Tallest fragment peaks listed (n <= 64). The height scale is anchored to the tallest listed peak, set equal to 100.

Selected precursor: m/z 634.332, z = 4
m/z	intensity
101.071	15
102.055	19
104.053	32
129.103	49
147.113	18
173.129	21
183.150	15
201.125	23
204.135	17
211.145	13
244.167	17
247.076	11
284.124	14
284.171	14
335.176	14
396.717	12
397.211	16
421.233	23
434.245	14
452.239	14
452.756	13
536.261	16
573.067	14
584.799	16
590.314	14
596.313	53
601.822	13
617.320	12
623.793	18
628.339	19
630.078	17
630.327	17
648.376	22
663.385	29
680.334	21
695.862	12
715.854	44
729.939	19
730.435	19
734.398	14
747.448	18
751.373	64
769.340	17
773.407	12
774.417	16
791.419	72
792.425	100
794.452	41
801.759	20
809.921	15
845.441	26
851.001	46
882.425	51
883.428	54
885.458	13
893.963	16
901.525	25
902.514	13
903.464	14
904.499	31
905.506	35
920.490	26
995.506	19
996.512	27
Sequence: MDDGKAERTELLAALQETKVMGK
Probability: 99%
Other possibilities: none
Modifications: none
Molecular formula: C106H184N30O37S2
Monoisotopic mass: 2533.2880 Da
Backbone bonds with an ion: 13 of 22
Organism: Nitratidesulfovibrio vulgaris
Neutral mass: 2533.299 Da
Residues whose order the peaks leave open: D3-L11, T18-K19
Assigned peaks: 792.425 = y7, 751.373 = b14^2, 129.103 = y1-H2O, 715.854 = b13^2, 104.053 = immonium M, 663.385 = y6, 845.441 = prec^3, 920.490 = y8, 680.334 = b12^2, 801.759 = y22^3, 102.055 = immonium E, 623.793 = b11^2, 147.113 = y1, 204.135 = y2, 630.327 = prec-NH3^4 isotope, 630.078 = prec-NH3^4, 774.417 = y7-H2O, 101.071 = immonium Q, 335.176 = y3, 903.464 = y8-NH3, 452.239 = y8-NH3^2, 434.245 = y4, 396.717 = y7^2, 247.076 = b2

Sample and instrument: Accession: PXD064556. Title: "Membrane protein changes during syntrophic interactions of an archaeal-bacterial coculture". The study covers Nitratidesulfovibrio vulgaris str. Hildenborough and Methanococcus maripaludis S2. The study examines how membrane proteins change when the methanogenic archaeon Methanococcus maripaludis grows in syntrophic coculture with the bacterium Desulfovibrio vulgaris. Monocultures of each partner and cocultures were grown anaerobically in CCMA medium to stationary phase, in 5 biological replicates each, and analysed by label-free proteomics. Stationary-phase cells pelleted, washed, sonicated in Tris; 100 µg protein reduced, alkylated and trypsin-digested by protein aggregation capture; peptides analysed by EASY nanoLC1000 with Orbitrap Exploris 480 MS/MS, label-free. Experimental condition: material: whole cells; medium: CCMA medium, anaerobic, 37 °C; time: stationary phase. The sample was digested using trypsin. Recorded with HCD fragmentation (instrument: Orbitrap Exploris 480).